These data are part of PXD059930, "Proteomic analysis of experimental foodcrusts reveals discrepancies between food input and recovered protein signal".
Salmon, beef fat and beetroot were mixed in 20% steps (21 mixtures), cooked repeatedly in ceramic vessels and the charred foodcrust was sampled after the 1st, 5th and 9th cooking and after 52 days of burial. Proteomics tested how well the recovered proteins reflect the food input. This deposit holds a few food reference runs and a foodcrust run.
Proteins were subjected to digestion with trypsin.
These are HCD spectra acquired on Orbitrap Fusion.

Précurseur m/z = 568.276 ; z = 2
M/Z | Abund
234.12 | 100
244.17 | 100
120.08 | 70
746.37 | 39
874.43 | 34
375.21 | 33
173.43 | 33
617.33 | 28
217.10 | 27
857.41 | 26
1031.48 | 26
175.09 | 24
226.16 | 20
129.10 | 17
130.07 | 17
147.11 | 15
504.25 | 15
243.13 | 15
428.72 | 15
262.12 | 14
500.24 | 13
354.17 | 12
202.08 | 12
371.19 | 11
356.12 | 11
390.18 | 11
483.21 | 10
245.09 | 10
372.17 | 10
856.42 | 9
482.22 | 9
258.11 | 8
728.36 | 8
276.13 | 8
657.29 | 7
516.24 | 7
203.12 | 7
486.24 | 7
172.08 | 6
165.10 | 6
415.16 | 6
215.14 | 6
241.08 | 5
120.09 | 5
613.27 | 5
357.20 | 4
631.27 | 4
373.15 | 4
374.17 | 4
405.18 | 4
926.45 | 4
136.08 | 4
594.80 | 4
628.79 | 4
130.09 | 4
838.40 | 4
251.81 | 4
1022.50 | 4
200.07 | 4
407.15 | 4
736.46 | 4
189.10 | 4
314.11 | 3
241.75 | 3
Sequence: NFQELEMPK [99%]
Elemental formula: C50H78N12O16S
Bond coverage: 7 of 8
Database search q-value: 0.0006
Precursor neutral mass: 1134.537 Da
Order taken from the database: N1-F2
Fragment assignments: 234.12 -> a2; 244.17 -> y2; 120.08 -> imm. F; 746.37 -> y6; 874.43 -> y7; 375.21 -> y3; 617.33 -> y5; 857.41 -> y7-NH3; 226.16 -> y2-H2O; 129.10 -> y1-H2O; 147.11 -> y1; 504.25 -> y4; 243.13 -> internal EL; 428.72 -> y7-H2O 2+; 262.12 -> b2; 500.24 -> internal QELE; 354.17 -> internal ELE-H2O; 371.19 -> internal QEL; 390.18 -> b3; 245.09 -> b2-NH3; 372.17 -> internal ELE; 856.42 -> y7-H2O; 258.11 -> internal QE; 728.36 -> y6-H2O; 276.13 -> internal FQ; 486.24 -> y4-H2O; 215.14 -> internal EL-CO; 357.20 -> y3-H2O; 373.15 -> b3-NH3; 374.17 -> internal LEM; 405.18 -> internal FQE; 130.09 -> y1-NH3